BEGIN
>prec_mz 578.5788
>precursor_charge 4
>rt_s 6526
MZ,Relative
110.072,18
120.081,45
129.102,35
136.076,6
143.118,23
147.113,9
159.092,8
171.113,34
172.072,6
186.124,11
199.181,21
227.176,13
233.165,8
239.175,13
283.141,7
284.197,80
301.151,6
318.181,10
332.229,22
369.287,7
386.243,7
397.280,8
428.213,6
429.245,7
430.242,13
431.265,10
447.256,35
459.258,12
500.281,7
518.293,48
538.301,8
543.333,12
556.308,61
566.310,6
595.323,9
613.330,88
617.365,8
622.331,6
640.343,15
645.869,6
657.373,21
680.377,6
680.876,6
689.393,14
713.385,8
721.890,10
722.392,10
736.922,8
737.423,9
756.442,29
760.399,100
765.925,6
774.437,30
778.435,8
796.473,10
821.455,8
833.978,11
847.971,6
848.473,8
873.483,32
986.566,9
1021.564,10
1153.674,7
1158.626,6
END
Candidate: KGPFLNVLNGIHSLRFVANSK
Match probability: 0.75
Lower-ranked matches: n/a
Assigned peaks:
| m/z | ion |
|---|---|
| 147.113 | y1 |
| 518.293 | y5 |
| 821.455 | y7 |
| 1021.564 | y9 |
| 1158.626 | y10 |
| 721.890 | y13^2+ |
| 778.435 | y14^2+ |
| 186.124 | b2 |
| 430.242 | b4 |
| 543.333 | b5 |
| 657.373 | b6 |
| 756.442 | b7 |
| 1153.674 | b11 |
| 645.869 | b12^2+ |
| 689.393 | b13^2+ |
| 722.392 | b20^3+ |
| 129.102 | y1-18 |
| 500.281 | y5-18 |
| 459.258 | y8-17^2+ |
| 713.385 | y13-17^2+ |
| 640.343 | b6-17 |
| 680.377 | b13-18^2+ |
| 680.876 | b13-17^2+ |
| 736.922 | b14-18^2+ |
| 737.423 | b14-17^2+ |
| 318.181 | int(FVA) |
| 110.072 | imm(H) |
| 120.081 | imm(F) |

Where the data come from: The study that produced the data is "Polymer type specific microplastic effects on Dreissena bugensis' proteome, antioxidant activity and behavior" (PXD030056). Source species: Dreissena rostriformis bugensis. Digestive gland lysed in urea/thiourea/CHAPS buffer, sonicated, reduced, alkylated and trypsin-digested in solution; nano-LC on PepMap C18 (50 cm) with 170 min gradient; Q Exactive HF-X data-dependent acquisition, top 15. Conditions of this sample: material: digestive gland. The peptides result from digestion with trypsin. For these measurements the instrument was Q Exactive HF-X.